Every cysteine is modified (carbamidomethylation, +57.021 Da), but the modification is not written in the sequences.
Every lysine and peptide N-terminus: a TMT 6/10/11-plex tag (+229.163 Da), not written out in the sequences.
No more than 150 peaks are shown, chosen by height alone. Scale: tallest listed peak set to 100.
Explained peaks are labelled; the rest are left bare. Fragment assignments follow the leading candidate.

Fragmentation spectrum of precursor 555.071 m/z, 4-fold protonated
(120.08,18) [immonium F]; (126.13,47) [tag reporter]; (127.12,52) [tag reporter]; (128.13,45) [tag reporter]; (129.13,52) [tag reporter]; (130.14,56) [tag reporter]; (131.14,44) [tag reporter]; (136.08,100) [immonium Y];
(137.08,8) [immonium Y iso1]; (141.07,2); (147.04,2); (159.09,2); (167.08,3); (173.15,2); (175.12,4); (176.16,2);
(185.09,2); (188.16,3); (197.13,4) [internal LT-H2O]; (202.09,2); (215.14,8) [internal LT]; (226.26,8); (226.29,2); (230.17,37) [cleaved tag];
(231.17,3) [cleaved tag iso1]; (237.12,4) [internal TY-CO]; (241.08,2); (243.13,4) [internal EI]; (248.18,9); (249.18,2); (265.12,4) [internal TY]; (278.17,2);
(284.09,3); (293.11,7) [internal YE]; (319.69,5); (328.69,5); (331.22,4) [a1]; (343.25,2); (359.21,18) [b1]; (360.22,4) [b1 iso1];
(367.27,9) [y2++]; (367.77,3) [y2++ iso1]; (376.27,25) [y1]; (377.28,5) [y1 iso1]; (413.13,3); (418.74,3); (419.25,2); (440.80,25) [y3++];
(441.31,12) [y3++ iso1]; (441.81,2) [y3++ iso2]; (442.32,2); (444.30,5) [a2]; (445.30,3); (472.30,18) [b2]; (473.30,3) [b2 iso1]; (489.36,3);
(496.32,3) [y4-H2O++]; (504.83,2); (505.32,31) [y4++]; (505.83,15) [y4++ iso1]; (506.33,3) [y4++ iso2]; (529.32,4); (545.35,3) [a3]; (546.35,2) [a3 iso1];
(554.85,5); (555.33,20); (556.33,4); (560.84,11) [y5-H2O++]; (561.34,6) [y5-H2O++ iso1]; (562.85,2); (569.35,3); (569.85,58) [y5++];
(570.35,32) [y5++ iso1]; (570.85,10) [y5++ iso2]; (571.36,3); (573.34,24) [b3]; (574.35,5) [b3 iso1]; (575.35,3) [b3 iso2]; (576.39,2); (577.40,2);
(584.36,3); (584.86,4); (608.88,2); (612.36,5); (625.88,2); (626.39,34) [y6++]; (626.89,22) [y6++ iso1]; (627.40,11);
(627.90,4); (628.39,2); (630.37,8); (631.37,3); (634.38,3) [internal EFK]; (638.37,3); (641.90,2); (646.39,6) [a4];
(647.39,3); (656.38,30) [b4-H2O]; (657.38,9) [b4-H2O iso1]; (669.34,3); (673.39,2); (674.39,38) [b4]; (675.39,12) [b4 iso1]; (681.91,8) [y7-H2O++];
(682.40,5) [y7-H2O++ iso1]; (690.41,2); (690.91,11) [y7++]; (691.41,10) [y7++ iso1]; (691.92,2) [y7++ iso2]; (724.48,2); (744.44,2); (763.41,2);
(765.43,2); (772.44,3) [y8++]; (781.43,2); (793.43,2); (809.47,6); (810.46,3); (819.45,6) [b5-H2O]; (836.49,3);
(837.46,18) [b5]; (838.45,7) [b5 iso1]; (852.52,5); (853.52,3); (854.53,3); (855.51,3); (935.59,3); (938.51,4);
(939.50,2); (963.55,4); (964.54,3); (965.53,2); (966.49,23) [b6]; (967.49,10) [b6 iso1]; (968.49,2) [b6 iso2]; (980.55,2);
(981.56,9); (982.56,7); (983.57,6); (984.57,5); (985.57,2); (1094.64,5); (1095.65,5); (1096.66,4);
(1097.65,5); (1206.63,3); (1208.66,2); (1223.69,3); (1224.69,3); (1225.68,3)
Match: ELTTYEIEEFKK - secure, 99%
Formula: C94[13C]12H168N17[15N]3O30
Theoretical neutral mass: 2216.2549 Da
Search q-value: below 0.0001
Protein's organism: Homo sapiens
Order not shown by the fragments: none

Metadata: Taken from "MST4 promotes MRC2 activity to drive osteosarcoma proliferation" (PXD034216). Taxonomy: Homo sapiens. Sample conditions: strain: SaOS-2; material: osteosarcoma cells; tmt mix: MST4 overexpression and empty vector control, three replicates each. The digesting enzyme was trypsin. Instrument: Orbitrap Fusion, HCD.